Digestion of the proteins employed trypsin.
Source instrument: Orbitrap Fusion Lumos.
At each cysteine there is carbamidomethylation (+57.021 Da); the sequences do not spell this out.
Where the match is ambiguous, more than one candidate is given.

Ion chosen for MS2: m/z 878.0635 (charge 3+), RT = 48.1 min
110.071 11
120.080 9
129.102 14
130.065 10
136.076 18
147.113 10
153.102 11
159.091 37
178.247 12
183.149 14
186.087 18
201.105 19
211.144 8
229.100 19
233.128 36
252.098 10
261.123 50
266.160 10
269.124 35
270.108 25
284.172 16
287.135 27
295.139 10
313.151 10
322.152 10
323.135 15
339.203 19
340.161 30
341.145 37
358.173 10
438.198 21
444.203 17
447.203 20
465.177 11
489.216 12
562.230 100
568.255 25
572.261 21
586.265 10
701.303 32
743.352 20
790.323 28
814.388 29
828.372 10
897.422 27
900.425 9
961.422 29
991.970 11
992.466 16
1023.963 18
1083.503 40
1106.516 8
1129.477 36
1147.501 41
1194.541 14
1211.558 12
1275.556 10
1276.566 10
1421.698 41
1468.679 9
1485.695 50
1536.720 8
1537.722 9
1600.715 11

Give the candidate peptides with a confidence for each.
1. QGTAPMPYWDPLQWM(ox)IEQCHK (prob. 99%)

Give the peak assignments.
110.071  imm. H
129.102  y1-H2O
136.076  imm. Y
147.113  y1
159.091  imm. W
183.149  PL-CO internal
186.087  b2
201.105  PM-CO internal
211.144  PL internal
229.100  PM internal
233.128  PY-CO internal
261.123  PY internal
266.160  y2-H2O
269.124  b3-H2O
270.108  b3-NH3
284.172  y2
287.135  b3
339.203  PLQ internal
340.161  b4-H2O
341.145  b4-NH3
358.173  b4
438.198  b5-NH3
444.203  y3
447.203  PYW internal
465.177  YWD internal
489.216  PMPY internal
562.230  PYWD internal
568.255  b6-H2O
572.261  y4
586.265  b6
701.303  y5
743.352  y11²⁺
790.323  PMPYWD internal
814.388  y6
828.372  b8-H2O
897.422  y7-CH4SO
961.422  y7
991.970  y15-CH4SO²⁺
992.466  y15-CH4SO²⁺ isotope
1023.963  y15²⁺
1083.503  y8-CH4SO
1129.477  b10-H2O
1211.558  y9-CH4SO
1275.556  y9
1276.566  y9 isotope
1421.698  y11-CH4SO
1485.695  b13
1536.720  y12-CH4SO
1537.722  y12-CH4SO isotope
1600.715  y12

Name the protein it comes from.
Uncharacterized protein (CTM46_05845, A0A2D3LK99), residues 101 to 121; number of other genes with the same peptide: 12.